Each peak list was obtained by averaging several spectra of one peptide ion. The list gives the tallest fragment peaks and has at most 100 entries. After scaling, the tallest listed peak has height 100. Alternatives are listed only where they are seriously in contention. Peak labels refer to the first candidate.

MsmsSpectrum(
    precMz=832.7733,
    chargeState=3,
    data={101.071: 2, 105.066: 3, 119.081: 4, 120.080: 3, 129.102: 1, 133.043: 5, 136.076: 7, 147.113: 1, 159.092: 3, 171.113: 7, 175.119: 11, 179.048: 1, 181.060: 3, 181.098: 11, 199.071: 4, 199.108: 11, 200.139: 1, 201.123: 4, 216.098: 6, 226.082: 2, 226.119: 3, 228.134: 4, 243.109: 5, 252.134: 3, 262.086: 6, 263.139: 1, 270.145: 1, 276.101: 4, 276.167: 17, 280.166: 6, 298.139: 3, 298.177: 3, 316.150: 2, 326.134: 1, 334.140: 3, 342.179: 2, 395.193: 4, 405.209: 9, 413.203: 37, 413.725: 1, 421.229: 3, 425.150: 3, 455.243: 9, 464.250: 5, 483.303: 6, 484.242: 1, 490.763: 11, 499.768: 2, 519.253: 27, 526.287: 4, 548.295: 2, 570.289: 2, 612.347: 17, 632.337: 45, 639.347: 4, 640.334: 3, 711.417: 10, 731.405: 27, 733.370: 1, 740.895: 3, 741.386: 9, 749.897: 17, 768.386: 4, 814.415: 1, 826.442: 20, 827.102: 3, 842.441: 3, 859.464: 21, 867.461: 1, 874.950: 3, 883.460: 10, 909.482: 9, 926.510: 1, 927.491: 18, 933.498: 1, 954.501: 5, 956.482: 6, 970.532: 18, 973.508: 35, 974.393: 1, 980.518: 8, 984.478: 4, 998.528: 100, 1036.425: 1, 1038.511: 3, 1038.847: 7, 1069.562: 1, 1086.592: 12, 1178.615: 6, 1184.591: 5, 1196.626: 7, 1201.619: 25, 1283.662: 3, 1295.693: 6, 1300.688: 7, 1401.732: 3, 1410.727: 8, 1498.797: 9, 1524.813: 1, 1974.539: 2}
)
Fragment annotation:
998.528: b9+
632.337: y5+
413.203: internal PTVD
973.508: y8+
731.405: y6+
519.253: y4+
1201.619: y10+
859.464: y7+
826.442: b7+
970.532: a9+
927.491: b8+
749.897: y13++
612.347: b5+
276.167: y2+
1086.592: y9+
490.763: b9-H2O++
175.119: y1+
181.098: internal PT-H2O
199.108: internal PT
711.417: b6+
883.460: b16++
455.243: b8-H2O++
741.386: y13-NH3++
909.482: b8-H2O+
405.209: y3+
1498.797: y13+
1410.727: b13+
980.518: b9-H2O+
1196.626: b11+
171.113: internal PT-CO
1300.688: y11+
280.166: internal PTV-H2O
1295.693: b12+
483.303: b4+
1178.615: b11-H2O+
956.482: y8-NH3+
1184.591: y10-NH3+
243.109: internal NQ
464.250: b8++
639.347: b12-H2O++
526.287: internal PTVDL
228.134: internal LN
201.123: internal TV
842.441: y7-NH3+
874.950: b16-NH3++
298.139: internal VDT-H2O
640.334: internal PTVDLN
1401.732: y12+
1283.662: y11-NH3+
421.229: y7-H2O++
827.102: precursor-NH3+++
252.134: internal TAP-H2O
298.177: internal PTV
740.895: y13-H2O++
101.071: imm(Q)
316.150: internal VDT
499.768: b9++
342.179: internal NQV
548.295: b10++
270.145: internal TAP
200.139: internal LN-CO
1069.562: y9-NH3+
413.725: b7++
Best hit: RLNVEVDTAPTVDLNQVLNETR (very high, 99%)
Modified residues: none; Formula: C105H178N32O38; Share of listed intensity explained: 86%; Bond coverage: 18 of 21; Residues whose order the peaks leave open: R1-V4

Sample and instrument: Sample: Homo sapiens. Fragmentation mode: HCD.